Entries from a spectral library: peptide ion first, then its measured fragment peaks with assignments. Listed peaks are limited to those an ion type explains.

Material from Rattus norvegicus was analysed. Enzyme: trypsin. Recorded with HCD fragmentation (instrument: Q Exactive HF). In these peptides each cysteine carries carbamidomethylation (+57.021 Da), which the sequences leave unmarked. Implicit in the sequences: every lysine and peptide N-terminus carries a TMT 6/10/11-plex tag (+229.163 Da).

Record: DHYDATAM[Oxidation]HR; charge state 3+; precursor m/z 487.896
```
{110.072, 0.435} "immonium H"
{112.087, 0.066} "immonium R-NH3"
{136.076, 1.000} "immonium Y"
{175.119, 0.496} "y1"
{230.170, 0.299} "intact tag"
{241.632, 0.142} "b2 2+"
{317.203, 0.143} "a1"
{345.196, 0.244} "b1"
{380.677, 0.543} "b4 2+"
{395.214, 0.093} "y3-CH4SO"
{454.261, 0.119} "a2"
{466.252, 0.214} "y4-CH4SO"
{482.256, 0.793} "b2"
{530.246, 0.096} "y4"
{567.303, 0.143} "y5-CH4SO"
{631.303, 0.117} "y5"
{638.340, 0.162} "y6-CH4SO"
{702.336, 0.119} "y6"
{753.361, 0.255} "y7-CH4SO"
{760.360, 0.065} "b4"
{817.373, 0.099} "y7"
```
Confidence: 0.99

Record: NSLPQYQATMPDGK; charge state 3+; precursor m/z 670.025
```
{101.071, 0.069} "immonium Q"
{104.053, 0.048} "immonium M"
{136.076, 0.405} "immonium Y"
{230.170, 0.840} "intact tag"
{323.193, 0.232} "y4 2+"
{344.214, 0.046} "b1"
{376.276, 0.567} "y1"
{433.298, 0.391} "y2"
{517.242, 0.082} "int PQYQ"
{544.331, 0.604} "b3"
{548.322, 0.124} "y3"
{641.386, 0.045} "b4"
{645.378, 1.000} "y4"
{741.444, 0.041} "a5"
{769.442, 0.558} "b5"
{776.414, 0.090} "y5"
{877.470, 0.068} "y6"
{932.505, 0.179} "b6"
{948.507, 0.065} "y7"
{1060.569, 0.047} "b7"
```
Confidence: 0.99

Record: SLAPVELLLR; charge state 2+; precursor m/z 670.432
```
{102.055, 0.150} "immonium E"
{158.093, 0.113} "y1-NH3"
{175.119, 1.000} "y1"
{230.170, 0.823} "intact tag"
{271.177, 0.234} "y2-NH3"
{288.202, 0.077} "y2"
{289.207, 0.084} "a1"
{317.204, 0.387} "b1"
{326.174, 0.155} "int PVE"
{384.262, 0.079} "y3-NH3"
{402.292, 0.117} "a2"
{430.286, 0.371} "b2"
{473.332, 0.207} "a3"
{501.324, 0.740} "b3"
{514.371, 0.373} "y4"
{643.423, 0.060} "y5"
{661.421, 0.176} "parent-H2O 2+"
{697.450, 0.164} "b5"
{826.488, 0.635} "b6"
{839.534, 0.590} "y7"
{910.574, 0.285} "y8"
{939.569, 0.329} "b7"
{1023.662, 0.257} "y9"
{1052.655, 0.270} "b8"
{1165.740, 0.148} "b9"
```
Confidence: 0.99